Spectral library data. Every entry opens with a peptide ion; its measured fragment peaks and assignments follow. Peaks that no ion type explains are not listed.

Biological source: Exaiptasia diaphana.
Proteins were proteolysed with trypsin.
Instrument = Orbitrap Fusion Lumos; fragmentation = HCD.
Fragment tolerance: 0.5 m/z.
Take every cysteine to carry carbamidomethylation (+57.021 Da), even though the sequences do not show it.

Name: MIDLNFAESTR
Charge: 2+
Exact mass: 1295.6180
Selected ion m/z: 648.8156
120.15 | 31% (immonium F)
157.09 | 16% (y1-H2O)
175.12 | 23% (y1)
217.17 | 96% (a2)
227.14 | 21% (b2-H2O)
245.15 | 39% (b2)
258.16 | 14% (y2-H2O)
360.18 | 45% (b3)
363.21 | 17% (y3)
473.23 | 15% (b4)
492.26 | 18% (y4)
563.36 | 30% (y5)
710.50 | 32% (y6)
711.44 | 15% (y6 isotope)
824.45 | 52% (y7)
825.46 | 24% (y7 isotope)
937.53 | 35% (y8)
938.51 | 17% (y8 isotope)
1052.59 | 100% (y9)
1053.55 | 49% (y9 isotope)
END
Confidence: high

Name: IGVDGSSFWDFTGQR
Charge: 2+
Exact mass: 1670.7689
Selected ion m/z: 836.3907
120.18 | 43% (immonium F)
143.14 | 38% (a2)
157.11 | 21% (y1-H2O)
159.11 | 37% (immonium W)
171.18 | 49% (b2)
175.12 | 42% (y1)
242.18 | 20% (a3)
270.22 | 18% (b3)
286.16 | 19% (y2-NH3)
343.24 | 20% (y3-NH3)
360.20 | 30% (y3)
385.27 | 25% (b4)
461.26 | 32% (y4)
608.35 | 78% (y5)
609.39 | 24% (y5 isotope)
706.42 | 16% (y6-NH3)
723.42 | 74% (y6)
724.43 | 22% (y6 isotope)
909.47 | 100% (y7)
910.51 | 40% (y7 isotope)
1056.53 | 61% (y8)
1057.58 | 31% (y8 isotope)
1143.59 | 76% (y9)
1144.60 | 44% (y9 isotope)
1230.57 | 34% (y10)
1231.59 | 20% (y10 isotope)
1287.66 | 56% (y11)
1288.58 | 28% (y11 isotope)
1402.66 | 50% (y12)
1403.65 | 28% (y12 isotope)
END
Confidence: high

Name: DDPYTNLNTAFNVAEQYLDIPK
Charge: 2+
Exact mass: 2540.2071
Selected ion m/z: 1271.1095
129.15 | 17% (y1-H2O)
226.17 | 20% (y2-H2O)
244.19 | 100% (y2)
328.15 | 37% (b3)
357.31 | 27% (y3)
463.23 | 17% (a4)
472.30 | 27% (y4)
491.24 | 16% (b4)
574.28 | 27% (b5-H2O)
585.42 | 19% (y5)
592.28 | 24% (b5)
688.30 | 22% (b6-H2O)
706.29 | 36% (b6)
748.45 | 25% (y6)
801.37 | 15% (b7-H2O)
802.38 | 20% (b7-NH3)
819.42 | 52% (b7)
820.34 | 24% (b7 isotope)
876.57 | 24% (y7)
933.45 | 19% (b8)
1005.59 | 26% (y8)
1006.60 | 17% (y8 isotope)
1017.50 | 18% (b9-NH3)
1076.59 | 54% (y9)
1077.62 | 24% (y9 isotope)
1088.51 | 15% (b10-NH3)
1175.65 | 13% (y10)
1235.64 | 18% (b11-NH3)
1252.64 | 14% (b11)
1289.69 | 33% (y11)
1290.70 | 22% (y11 isotope)
1436.77 | 27% (y12)
1437.84 | 25% (y12 isotope)
1507.83 | 14% (y13)
END
Confidence: high

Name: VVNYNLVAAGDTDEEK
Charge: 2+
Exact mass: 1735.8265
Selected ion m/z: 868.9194
129.19 | 17% (y1-H2O)
136.09 | 10% (immonium Y)
147.08 | 8% (y1)
171.19 | 34% (a2)
199.23 | 29% (b2)
258.07 | 7% (y2-H2O)
276.18 | 8% (y2)
313.23 | 36% (b3)
387.32 | 11% (y3-H2O)
405.28 | 11% (y3)
448.32 | 10% (a4)
476.33 | 8% (b4)
520.35 | 10% (y4)
573.34 | 9% (b5-NH3)
590.36 | 10% (b5)
621.33 | 33% (y5)
622.30 | 9% (y5 isotope)
686.41 | 11% (b6-NH3)
703.43 | 15% (b6)
718.31 | 7% (y6-H2O)
736.38 | 11% (y6)
793.39 | 42% (y7)
794.45 | 12% (y7 isotope)
864.45 | 47% (y8)
865.42 | 15% (y8 isotope)
917.50 | 8% (y9-H2O)
935.46 | 100% (y9)
936.43 | 32% (y9 isotope)
1016.51 | 8% (y10-H2O)
1034.54 | 68% (y10)
1035.54 | 23% (y10 isotope)
1147.57 | 23% (y11)
1148.58 | 12% (y11 isotope)
1261.64 | 23% (y12)
1262.63 | 11% (y12 isotope)
END
Confidence: high

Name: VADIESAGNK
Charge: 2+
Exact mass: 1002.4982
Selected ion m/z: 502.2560
129.15 | 100% (y1-H2O)
143.13 | 82% (a2)
147.11 | 54% (y1)
171.16 | 37% (b2)
243.17 | 25% (y2-H2O)
286.15 | 41% (b3)
318.24 | 14% (y3)
389.30 | 15% (y4)
476.29 | 30% (y5)
493.58 | 44% (parent-H2O 2+)
605.41 | 42% (y6)
606.38 | 20% (y6 isotope)
718.42 | 24% (y7)
743.47 | 16% (b8)
833.48 | 71% (y8)
834.47 | 38% (y8 isotope)
904.52 | 40% (y9)
905.56 | 23% (y9 isotope)
END
Confidence: high